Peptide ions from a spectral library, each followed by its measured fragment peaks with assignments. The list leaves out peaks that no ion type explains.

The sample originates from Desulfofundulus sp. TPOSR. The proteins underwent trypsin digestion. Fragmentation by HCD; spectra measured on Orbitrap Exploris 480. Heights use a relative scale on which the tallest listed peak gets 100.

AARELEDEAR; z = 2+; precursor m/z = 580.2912
102.0553 <6> immonium E
112.0879 <6> immonium R-NH3
115.0873 <15> a2+
143.0821 <9> b2+
158.0938 <12> y1-NH3+
175.1199 <37> y1+
229.1306 <7> y2-NH3+
246.1576 <98> y2+
282.1566 <8> b3-NH3+
299.1846 <9> b3+
375.2008 <61> y3+
411.1995 <6> b4-NH3+
428.2263 <4> b4+
490.2275 <15> y4+
500.7429 <14> y8-NH3++
536.2571 <5> y9-NH3++
541.3127 <3> b5+
571.2859 <9> p-H2O++
571.7798 <17> p-NH3++
619.2723 <14> y5+
642.3637 <4> a6+
670.3553 <16> b6+
732.3574 <19> y6+
785.3834 <100> b7+
843.3835 <7> y7-H2O+
861.3967 <29> y7+
886.4339 <14> a8+
914.4264 <93> b8+
957.4626 <9> a9+
985.4635 <20> b9+
1000.4754 <12> y8-NH3+
How sure: 99%